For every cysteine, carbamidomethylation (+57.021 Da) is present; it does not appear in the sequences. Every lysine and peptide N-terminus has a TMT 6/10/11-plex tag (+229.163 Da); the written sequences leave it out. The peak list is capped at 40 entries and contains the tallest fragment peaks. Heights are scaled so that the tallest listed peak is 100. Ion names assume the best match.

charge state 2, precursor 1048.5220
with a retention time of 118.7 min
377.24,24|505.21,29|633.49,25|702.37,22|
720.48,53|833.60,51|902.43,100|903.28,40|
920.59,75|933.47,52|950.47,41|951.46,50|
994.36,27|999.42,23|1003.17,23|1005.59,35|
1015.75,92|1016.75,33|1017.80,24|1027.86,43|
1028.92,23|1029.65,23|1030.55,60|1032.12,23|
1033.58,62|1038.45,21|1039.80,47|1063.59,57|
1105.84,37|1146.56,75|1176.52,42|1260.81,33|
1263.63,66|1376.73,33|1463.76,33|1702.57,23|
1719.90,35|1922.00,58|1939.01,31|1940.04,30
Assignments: 377.24 y3 or b1, 505.21 b2, 633.49 b3, 702.37 b4-H2O, 720.48 b4, 833.60 b5, 920.59 b6, 950.47 y8, 1015.75 b7-H2O, 1016.75 b7-H2O 13C, 1033.58 b7, 1039.80 precursor-H2O^2, 1063.59 y9, 1176.52 y10, 1260.81 b9, 1263.63 y11, 1376.73 y12, 1463.76 y13, 1719.90 y15, 1922.00 b15
Proposed sequence: FQQSLSIINNCANSDR
Probability: 99%
Modified residues: only the fixed ones; Molecular formula: C84[13C]4H143N26[15N]O30S; Monoisotopic mass: 2095.0319 Da; Intensity explained: 54%; Backbone bonds with an ion: 10 of 15; Protein match: Dedicator of cytokinesis protein 9 (DOCK9, Q9BZ29); Order not shown by the fragments: N10-D15

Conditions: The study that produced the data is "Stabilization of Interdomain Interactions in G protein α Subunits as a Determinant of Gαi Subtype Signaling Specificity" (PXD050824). The sample was sourced from Homo sapiens. The proteins were cleaved with trypsin. The measurements used Orbitrap Fusion as the mass spectrometer and CID for fragmentation. Fragment tolerance: 0.5 m/z.